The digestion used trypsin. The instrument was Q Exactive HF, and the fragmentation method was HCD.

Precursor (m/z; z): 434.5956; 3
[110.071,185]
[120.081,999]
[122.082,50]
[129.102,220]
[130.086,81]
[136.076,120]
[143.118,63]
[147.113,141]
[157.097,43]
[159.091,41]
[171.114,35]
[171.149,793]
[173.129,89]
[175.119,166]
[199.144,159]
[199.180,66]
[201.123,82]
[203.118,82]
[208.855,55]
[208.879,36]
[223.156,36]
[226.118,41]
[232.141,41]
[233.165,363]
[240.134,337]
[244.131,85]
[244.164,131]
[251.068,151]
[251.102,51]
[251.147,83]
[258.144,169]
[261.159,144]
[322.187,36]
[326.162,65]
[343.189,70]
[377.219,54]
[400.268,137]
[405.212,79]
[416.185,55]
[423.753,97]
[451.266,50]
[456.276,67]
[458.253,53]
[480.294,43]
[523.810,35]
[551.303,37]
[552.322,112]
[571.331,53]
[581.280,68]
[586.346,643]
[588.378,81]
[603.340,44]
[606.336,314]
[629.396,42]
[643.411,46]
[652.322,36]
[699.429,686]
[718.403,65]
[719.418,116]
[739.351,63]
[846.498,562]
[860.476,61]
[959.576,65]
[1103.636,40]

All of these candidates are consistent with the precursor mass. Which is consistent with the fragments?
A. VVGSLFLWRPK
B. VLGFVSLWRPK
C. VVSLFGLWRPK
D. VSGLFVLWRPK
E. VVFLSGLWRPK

A

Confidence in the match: confident
Peak annotations: 120.081 immonium F, 129.102 y1-H2O, 130.086 y1-NH3, 147.113 y1, 157.097 VG internal, 159.091 immonium W, 171.149 a2, 173.129 SL-CO internal, 199.144 b2, 201.123 SL internal, 226.118 VGS-H2O internal, 233.165 LF-CO internal, 240.134 GSL-H2O internal, 244.131 VGS internal, 244.164 y2, 258.144 GSL internal, 261.159 LF internal, 343.189 WR internal, 400.268 y3, 405.212 GSLF internal, 423.753 y6^2+, 456.276 b5, 480.294 y7^2+, 523.810 y8^2+, 552.322 y9^2+, 586.346 y4, 603.340 FLWR internal, 699.429 y5, 846.498 y6, 959.576 y7, 1103.636 y9